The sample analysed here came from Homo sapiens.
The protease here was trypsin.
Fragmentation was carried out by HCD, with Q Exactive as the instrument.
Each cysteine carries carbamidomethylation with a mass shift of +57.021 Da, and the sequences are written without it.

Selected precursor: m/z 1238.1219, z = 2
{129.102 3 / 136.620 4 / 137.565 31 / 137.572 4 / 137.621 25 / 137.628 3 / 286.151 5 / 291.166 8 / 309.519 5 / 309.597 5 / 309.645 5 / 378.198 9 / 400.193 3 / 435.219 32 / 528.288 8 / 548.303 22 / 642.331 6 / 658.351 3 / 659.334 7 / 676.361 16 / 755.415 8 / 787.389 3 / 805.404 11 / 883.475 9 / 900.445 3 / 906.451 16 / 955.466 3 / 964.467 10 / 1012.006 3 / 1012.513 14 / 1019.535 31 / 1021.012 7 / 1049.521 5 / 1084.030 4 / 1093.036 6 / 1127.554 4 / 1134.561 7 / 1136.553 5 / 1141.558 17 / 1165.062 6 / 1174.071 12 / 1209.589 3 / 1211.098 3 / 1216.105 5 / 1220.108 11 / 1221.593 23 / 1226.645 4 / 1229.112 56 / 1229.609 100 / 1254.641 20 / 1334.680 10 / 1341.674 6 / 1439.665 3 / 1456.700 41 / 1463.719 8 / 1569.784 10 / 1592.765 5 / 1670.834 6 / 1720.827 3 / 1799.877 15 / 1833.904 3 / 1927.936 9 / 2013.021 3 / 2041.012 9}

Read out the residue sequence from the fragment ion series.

The uncharged mass of the precursor at m/z 1238.1219 (2+) is 2474.229 Da.

Start at 19.018 (water plus a proton) and follow the y series from the C-terminus:
y? 291.166: +272.148 = residues not identified by this step
y? 378.198: +87.032 = S
y? 435.219: +57.021 = G
y? 548.303: +113.084 = L/I
y? 676.361: +128.058 = Q
y? 805.404: +129.043 = E
y? 906.451: +101.047 = T
y? 1019.535: +113.084 = L/I
y? 1134.561: +115.026 = D
y? 1221.593: +87.032 = S
y? 1334.680: +113.087 = L/I
y? 1463.719: +129.039 = E
y? 1592.765: +129.046 = E
y? 1720.827: +128.062 = Q
y? 1833.904: +113.077 = L/I
The whole peptide (MH+) lies 641.33 above the last y ion, matching residues not identified by this step

Beginning at a proton (1.007), read the b ions from the N-terminus:
b2 286.151: +285.144 = a gap that could be E + R, or V + W
b3 400.193: +114.042 = N
b4 528.288: +128.095 = K
b5 642.331: +114.043 = N
b6 755.415: +113.084 = L/I
b7 883.475: +128.060 = Q
b8 1012.513: +129.038 = E
b9 1141.558: +129.045 = E
b10 1254.641: +113.083 = L/I
b11 1341.674: +87.033 = S
b12 1456.700: +115.026 = D
b13 1569.784: +113.084 = L/I
b14 1670.834: +101.050 = T
b15 1799.877: +129.043 = E
b16 1927.936: +128.059 = Q
b17 2041.012: +113.076 = L/I

Putting the steps together: <285.144>NKNLQEELSDLTEQLGS<272.148>. This is not a full sequence. Each L may be isoleucine.

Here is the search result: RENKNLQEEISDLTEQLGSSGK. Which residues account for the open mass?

RE accounts for the 285.144 gap (calc. 285.144).
SGK accounts for the 272.148 gap (calc. 272.148).
Total: 2474.225 Da calculated, 2474.229 Da from the precursor.

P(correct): 0.99
Fragment matches: 129.102 (y1-H2O); 286.151 (b2); 291.166 (y3); 378.198 (y4); 400.193 (b3); 435.219 (y5); 528.288 (b4); 548.303 (y6); 642.331 (b5); 658.351 (y7-H2O); 659.334 (y7-NH3); 676.361 (y7); 755.415 (b6); 787.389 (y8-H2O); 805.404 (y8); 883.475 (b7); 900.445 (b15(2+)); 906.451 (y9); 955.466 (b16-H2O(2+)); 964.467 (b16(2+)); 1012.006 (b17-H2O(2+)); 1012.513 (b8); 1019.535 (y10); 1021.012 (b17(2+)); 1049.521 (b18(2+)); 1084.030 (b19-H2O(2+)); 1093.036 (b19(2+)); 1127.554 (b20-H2O(2+)); 1134.561 (y11); 1136.553 (b20(2+)); 1141.558 (b9); 1165.062 (b21(2+)); 1221.593 (y12); 1226.645 (a10); 1229.112 (parent-H2O(2+)); 1229.609 (parent-NH3(2+)); 1254.641 (b10); 1334.680 (y13); 1341.674 (b11); 1439.665 (b12-NH3); 1456.700 (b12); 1463.719 (y14); 1569.784 (b13); 1592.765 (y15); 1670.834 (b14); 1720.827 (y16); 1799.877 (b15); 1833.904 (y17); 1927.936 (b16); 2013.021 (a17); 2041.012 (b17)